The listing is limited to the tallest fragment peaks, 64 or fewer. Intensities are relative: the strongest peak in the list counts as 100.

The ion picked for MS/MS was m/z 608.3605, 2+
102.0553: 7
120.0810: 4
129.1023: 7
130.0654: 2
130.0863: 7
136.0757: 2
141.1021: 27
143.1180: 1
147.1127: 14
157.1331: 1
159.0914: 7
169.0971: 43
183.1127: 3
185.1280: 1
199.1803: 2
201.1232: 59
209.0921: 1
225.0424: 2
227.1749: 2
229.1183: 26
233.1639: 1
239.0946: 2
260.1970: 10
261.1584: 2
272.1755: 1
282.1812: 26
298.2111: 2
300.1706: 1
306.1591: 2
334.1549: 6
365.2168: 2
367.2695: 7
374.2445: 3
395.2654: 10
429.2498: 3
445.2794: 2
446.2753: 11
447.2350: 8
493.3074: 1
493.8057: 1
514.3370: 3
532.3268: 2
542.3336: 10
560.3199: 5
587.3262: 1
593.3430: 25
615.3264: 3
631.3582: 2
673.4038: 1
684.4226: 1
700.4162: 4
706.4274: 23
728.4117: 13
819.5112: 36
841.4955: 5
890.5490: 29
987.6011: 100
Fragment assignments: 147.1127 is y1; 260.1970 is y2; 446.2753 is y3; 593.3430 is y4; 706.4274 is y5; 819.5112 is y6; 890.5490 is y7; 987.6011 is y8; 229.1183 is b2; 129.1023 is y1-H2O; 130.0863 is y1-NH3; 429.2498 is y3-NH3; 201.1232 is a2; 141.1021 is internal-PA-CO; 157.1331 is internal-AL-CO; 169.0971 is internal-PA; 185.1280 is internal-AL; 199.1803 is internal-LI-CO; 227.1749 is internal-LI; 233.1639 is internal-IF-CO; 261.1584 is internal-IF; 272.1755 is internal-WL-CO; 282.1812 is internal-PAL; 298.2111 is internal-ALI; 300.1706 is internal-WL; 306.1591 is internal-FW-CO; 334.1549 is internal-FW; 374.2445 is internal-LIF; 395.2654 is internal-PALI; 445.2794 is internal-ALIF; 447.2350 is internal-IFW; 542.3336 is internal-PALIF; 560.3199 is internal-LIFW; 728.4117 is internal-PALIFW; 102.0553 is Imm-E; 120.0810 is Imm-F; 159.0914 is Imm-W
Suggested sequence: VEPALIFWLK
Certainty: secure, 99%
Alternatives: n/a
Share of listed intensity explained: 92% | Bonds covered: 8 of 9 | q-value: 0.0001 | From protein: Solute carrier family 3 member 2b isoform X1 (slc3a2b, A0ACD6B586) | Position in protein: 222-231 | Measured neutral mass: 1214.706 Da | Residues whose order the peaks leave open: V1-E2

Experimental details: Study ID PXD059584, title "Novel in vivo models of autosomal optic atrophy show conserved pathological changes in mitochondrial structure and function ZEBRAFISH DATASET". Sample: Danio rerio. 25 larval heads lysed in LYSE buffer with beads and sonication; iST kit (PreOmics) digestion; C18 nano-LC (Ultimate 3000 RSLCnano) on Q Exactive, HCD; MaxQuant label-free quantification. Experimental condition: material: larval heads. Peptides were generated by digestion with trypsin. These spectra were measured on Q Exactive. Fragment peaks have been charge-reduced to 1+ wherever their charge could be determined.